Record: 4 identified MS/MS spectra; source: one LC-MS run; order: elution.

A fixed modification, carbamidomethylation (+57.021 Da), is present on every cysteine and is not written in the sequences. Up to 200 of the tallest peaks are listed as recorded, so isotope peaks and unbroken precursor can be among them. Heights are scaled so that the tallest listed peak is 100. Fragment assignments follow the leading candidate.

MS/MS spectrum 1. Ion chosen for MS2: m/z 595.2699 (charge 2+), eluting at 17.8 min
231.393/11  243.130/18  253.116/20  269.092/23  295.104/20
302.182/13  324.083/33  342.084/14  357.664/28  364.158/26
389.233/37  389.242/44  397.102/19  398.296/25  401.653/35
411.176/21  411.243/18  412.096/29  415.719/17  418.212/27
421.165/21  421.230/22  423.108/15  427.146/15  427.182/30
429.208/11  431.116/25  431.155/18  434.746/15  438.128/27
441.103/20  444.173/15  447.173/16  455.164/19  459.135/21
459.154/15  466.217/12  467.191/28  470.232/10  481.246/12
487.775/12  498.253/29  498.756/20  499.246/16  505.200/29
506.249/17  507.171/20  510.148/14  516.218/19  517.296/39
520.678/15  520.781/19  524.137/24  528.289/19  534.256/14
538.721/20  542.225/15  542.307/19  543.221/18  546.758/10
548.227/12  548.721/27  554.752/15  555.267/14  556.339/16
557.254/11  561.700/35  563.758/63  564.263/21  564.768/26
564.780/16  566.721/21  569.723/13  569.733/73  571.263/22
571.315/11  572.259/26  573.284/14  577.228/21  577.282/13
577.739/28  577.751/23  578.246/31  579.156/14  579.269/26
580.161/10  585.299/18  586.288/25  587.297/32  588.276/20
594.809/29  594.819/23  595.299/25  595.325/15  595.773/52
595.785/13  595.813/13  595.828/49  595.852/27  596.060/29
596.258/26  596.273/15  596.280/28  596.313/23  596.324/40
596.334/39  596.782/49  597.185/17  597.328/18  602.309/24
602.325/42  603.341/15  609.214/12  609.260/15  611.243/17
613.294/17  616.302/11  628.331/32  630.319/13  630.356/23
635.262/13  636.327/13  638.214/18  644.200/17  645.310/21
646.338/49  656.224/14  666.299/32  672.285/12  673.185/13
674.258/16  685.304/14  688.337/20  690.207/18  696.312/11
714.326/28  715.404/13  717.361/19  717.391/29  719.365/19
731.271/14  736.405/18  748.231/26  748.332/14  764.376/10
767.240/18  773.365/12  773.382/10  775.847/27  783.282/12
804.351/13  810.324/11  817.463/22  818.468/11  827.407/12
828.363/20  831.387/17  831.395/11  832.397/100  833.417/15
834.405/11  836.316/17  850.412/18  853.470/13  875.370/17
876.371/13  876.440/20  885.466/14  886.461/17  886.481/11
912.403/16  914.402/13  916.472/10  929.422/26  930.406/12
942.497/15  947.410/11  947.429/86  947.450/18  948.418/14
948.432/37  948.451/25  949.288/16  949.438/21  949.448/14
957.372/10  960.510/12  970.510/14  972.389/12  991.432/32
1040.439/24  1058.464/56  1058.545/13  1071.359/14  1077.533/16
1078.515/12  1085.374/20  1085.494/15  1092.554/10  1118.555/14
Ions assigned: 389.242 y(3), 517.296 y(4), 646.338 y(5), 717.391 y(6), 832.397 y(7), 947.429 y(8), 628.331 y(5)-H2O, 929.422 y(8)-H2O, 930.406 y(8)-NH3, 1058.464 y(9)-NH3, 656.224 b(6)-NH3, 783.282 b(7)-H2O, 948.432 y(8) iso1, 949.438 y(8) iso2
Sequence: NQDDAEQLEK [almost certain, 99%]

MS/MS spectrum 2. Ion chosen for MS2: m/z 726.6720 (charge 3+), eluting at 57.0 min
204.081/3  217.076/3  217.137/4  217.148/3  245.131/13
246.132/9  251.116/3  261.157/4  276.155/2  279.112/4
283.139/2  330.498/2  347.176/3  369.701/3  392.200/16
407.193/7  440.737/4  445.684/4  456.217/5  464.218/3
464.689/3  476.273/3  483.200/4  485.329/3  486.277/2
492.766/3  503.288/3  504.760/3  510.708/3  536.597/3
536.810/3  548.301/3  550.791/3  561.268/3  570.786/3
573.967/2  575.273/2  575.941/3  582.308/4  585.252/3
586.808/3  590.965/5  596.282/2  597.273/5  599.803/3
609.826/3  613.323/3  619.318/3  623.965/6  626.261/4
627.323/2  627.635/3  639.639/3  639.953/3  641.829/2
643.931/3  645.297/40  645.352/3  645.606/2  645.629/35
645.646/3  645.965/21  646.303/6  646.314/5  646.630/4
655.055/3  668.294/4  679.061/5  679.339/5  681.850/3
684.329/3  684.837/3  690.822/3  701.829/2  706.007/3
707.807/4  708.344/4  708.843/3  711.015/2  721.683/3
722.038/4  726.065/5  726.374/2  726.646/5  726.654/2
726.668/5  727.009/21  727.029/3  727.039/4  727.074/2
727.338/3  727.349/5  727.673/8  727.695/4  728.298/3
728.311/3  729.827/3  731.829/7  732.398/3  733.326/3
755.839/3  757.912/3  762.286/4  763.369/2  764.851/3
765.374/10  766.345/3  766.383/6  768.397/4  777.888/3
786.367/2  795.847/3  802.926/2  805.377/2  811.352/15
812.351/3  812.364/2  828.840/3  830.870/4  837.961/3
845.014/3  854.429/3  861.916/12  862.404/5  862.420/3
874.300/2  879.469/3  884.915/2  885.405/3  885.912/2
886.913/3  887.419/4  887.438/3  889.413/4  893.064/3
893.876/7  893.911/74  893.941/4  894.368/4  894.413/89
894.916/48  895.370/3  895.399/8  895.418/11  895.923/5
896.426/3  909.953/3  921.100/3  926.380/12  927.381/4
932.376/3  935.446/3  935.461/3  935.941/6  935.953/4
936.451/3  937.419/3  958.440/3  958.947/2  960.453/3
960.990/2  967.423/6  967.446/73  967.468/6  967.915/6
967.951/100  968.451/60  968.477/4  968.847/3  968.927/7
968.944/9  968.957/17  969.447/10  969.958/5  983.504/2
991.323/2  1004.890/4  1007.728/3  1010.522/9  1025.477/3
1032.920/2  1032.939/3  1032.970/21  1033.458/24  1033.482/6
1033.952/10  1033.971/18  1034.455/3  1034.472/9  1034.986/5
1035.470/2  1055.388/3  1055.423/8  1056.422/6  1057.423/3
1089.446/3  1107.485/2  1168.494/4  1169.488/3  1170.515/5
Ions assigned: 276.155 y(2), 407.193 y(3), 811.352 y(6), 926.380 y(7), 1055.423 y(8), 1168.494 y(9), 795.847 y(13)(2+), 893.911 y(15)(2+), 967.446 y(16)(2+), 645.297 y(16)(3+), 1032.970 y(17)(2+), 245.131 b(2), 392.200 b(3), 854.429 b(7), 456.217 b(8)(2+), 1010.522 b(9), 684.329 b(12)(2+), 561.268 y(5)-CH4SO, 861.916 y(15)-CH4SO(2+), 884.915 y(15)-H2O(2+), 885.405 y(15)-NH3(2+), 935.446 y(16)-CH4SO(2+), 958.440 y(16)-H2O(2+), 217.137 a(2), 619.318 int PVEHGV, 645.629 y(16)(3+) iso1, 645.965 y(16)(3+) iso2, 646.303 y(16)(3+) iso3, 684.837 b(12)(2+) iso1, 812.351 y(6) iso1, 862.420 y(15)-CH4SO(2+) iso1, 885.912 y(15)-NH3(2+) iso1, 894.413 y(15)(2+) iso1, 894.916 y(15)(2+) iso2, 895.418 y(15)(2+) iso3, 927.381 y(7) iso1, 935.941 y(16)-CH4SO(2+) iso1, 935.953 y(16)-CH4SO(2+) iso1, 936.451 y(16)-CH4SO(2+) iso2, 958.947 y(16)-H2O(2+) iso1, 967.951 y(16)(2+) iso1, 968.451 y(16)(2+) iso2, 1056.422 y(8) iso1, 1057.423 y(8) iso2, 1169.488 y(9) iso1
Sequence: LMFPVEHGVIEDWM[Oxidation]AMEK [highly likely, 90%] / LMFPVEHGVIEDWMAM[Oxidation]EK [less likely, 10%]
These differ only in where the modification sits.

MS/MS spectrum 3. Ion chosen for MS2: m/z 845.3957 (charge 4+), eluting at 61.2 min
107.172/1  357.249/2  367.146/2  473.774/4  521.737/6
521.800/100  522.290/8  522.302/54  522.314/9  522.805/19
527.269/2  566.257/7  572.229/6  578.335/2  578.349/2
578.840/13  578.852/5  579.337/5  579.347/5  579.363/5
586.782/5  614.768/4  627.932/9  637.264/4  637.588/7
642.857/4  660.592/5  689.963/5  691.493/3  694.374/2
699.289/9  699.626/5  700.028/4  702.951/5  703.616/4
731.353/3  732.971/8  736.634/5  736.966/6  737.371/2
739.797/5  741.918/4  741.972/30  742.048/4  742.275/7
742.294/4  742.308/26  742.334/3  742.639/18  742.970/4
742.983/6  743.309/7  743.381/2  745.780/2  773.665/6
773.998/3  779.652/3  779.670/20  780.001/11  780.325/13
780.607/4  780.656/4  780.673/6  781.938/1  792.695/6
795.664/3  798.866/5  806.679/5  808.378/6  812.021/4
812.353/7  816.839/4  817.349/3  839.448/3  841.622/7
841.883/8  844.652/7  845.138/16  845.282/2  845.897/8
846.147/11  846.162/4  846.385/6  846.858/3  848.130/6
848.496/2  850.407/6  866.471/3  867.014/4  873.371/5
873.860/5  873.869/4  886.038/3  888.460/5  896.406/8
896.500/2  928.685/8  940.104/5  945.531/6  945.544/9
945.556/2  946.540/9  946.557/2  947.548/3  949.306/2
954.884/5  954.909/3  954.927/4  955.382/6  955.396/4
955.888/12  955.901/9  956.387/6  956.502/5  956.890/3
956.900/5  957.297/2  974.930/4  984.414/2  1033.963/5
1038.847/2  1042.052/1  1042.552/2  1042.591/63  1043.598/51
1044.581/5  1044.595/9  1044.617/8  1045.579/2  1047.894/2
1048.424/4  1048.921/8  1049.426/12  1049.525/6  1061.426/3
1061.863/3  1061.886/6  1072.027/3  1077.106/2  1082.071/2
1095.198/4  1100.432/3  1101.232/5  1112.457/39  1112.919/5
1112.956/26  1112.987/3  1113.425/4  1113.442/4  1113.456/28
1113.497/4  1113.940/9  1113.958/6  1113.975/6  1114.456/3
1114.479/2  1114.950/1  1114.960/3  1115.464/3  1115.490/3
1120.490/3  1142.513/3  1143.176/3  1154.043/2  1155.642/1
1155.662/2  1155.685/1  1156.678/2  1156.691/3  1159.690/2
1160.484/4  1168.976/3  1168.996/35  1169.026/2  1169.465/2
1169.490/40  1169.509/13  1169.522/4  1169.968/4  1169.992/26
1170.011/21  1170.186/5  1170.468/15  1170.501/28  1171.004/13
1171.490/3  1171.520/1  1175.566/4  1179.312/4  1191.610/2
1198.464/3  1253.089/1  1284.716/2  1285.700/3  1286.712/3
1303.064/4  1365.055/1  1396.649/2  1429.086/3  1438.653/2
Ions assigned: 357.249 y(3), 848.496 y(8), 945.544 y(9), 1042.591 y(10), 521.800 y(10)(2+), 1155.685 y(11), 578.349 y(11)(2+), 1284.716 y(12), 642.857 y(12)(2+), 521.737 b(8)(2+), 873.371 b(13)(2+), 954.884 b(14)(2+), 1112.457 b(16)(2+), 741.972 b(16)(3+), 1168.996 b(17)(2+), 779.670 b(17)(3+), 812.021 b(18)(3+), 1160.484 b(17)-NH3(2+), 522.302 y(10)(2+) iso1, 522.805 y(10)(2+) iso2, 780.001 b(17)(3+) iso1, 812.353 b(18)(3+) iso1, 873.869 b(13)(2+) iso1, 946.540 y(9) iso1, 947.548 y(9) iso2, 955.382 b(14)(2+) iso1, 955.888 b(14)(2+) iso2, 956.387 b(14)(2+) iso3, 1043.598 y(10) iso1, 1044.595 y(10) iso2, 1112.956 b(16)(2+) iso1, 1169.490 b(17)(2+) iso1
Sequence: CRDDRPEIQCWDNYWELPPASVSFPIK [highly likely, 90%]

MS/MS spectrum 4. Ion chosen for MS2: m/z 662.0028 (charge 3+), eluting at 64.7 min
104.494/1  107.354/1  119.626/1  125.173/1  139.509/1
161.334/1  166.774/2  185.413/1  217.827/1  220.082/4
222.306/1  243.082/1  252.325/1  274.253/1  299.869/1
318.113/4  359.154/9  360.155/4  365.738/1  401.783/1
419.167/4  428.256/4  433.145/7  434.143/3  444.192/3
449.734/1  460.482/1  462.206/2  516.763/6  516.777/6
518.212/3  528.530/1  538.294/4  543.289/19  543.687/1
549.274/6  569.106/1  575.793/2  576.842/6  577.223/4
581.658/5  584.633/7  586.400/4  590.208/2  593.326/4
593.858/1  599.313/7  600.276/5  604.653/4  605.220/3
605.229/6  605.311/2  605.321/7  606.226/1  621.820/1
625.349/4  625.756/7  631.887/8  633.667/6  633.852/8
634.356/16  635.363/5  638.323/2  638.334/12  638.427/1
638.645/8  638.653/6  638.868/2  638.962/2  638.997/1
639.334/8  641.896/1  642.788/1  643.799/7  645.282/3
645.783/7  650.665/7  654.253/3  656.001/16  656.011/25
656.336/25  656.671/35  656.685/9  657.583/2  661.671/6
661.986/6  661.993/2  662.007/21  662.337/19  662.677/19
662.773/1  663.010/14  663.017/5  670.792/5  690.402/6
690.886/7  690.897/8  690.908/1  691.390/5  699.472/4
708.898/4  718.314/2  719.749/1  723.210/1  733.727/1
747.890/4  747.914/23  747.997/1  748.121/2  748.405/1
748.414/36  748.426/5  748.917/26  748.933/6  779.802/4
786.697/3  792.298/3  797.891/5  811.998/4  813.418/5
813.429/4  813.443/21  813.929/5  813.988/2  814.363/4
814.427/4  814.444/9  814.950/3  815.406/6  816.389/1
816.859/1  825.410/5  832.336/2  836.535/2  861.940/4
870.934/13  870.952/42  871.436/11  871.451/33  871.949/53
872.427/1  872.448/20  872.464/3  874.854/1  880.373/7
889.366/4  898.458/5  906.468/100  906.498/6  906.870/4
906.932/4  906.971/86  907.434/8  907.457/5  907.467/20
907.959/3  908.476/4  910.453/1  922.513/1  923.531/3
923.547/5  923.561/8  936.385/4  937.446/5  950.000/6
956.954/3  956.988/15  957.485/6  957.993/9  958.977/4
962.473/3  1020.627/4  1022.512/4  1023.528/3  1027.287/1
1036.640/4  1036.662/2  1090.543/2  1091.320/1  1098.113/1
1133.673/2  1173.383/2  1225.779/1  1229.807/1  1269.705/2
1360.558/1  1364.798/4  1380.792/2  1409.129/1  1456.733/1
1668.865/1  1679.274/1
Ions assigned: 586.400 y(5), 699.472 y(6), 836.535 y(7), 923.561 y(8), 1036.640 y(9), 633.852 y(11)(2+), 690.402 y(12)(2+), 747.914 y(13)(2+), 813.429 y(14)(2+), 870.952 y(15)(2+), 906.468 y(16)(2+), 956.988 y(17)(2+), 638.323 y(17)(3+), 359.154 b(4), 605.220 b(6), 718.314 b(7), 1133.673 y(10)-H2O, 625.349 y(11)-NH3(2+), 861.940 y(15)-H2O(2+), 910.453 b(17)-H2O(2+), 577.223 a(6), 656.001 precursor-H2O(3+), 656.336 precursor-NH3(3+), 662.007 precursor(3+), 318.113 int ADM, 360.155 int MDL, 656.671 precursor-NH3(3+) iso1, 662.337 precursor(3+) iso1, 662.677 precursor(3+) iso2, 663.010 precursor(3+) iso3, 663.017 precursor(3+) iso3, 690.908 y(12)(2+) iso1, 813.929 y(14)(2+) iso1, 814.427 y(14)(2+) iso2, 871.451 y(15)(2+) iso1, 871.949 y(15)(2+) iso2, 872.448 y(15)(2+) iso3, 957.485 y(17)(2+) iso1, 957.993 y(17)(2+) iso2
Sequence: ATADMDLDDISHIINLVK [almost certain, 99%]

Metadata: The sample was sourced from Candidatus Lokiarchaeum ossiferum. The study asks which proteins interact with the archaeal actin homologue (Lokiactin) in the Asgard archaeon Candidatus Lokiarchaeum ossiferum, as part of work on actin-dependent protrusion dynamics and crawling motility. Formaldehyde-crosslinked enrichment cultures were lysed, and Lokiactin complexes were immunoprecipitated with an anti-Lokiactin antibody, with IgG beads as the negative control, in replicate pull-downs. The sample: material: formaldehyde-crosslinked cell lysate; treatment: IgG beads (control); extract: immunoprecipitation, on-bead digest. Proteins were subjected to digestion with trypsin. MS/MS acquired on timsTOF HT.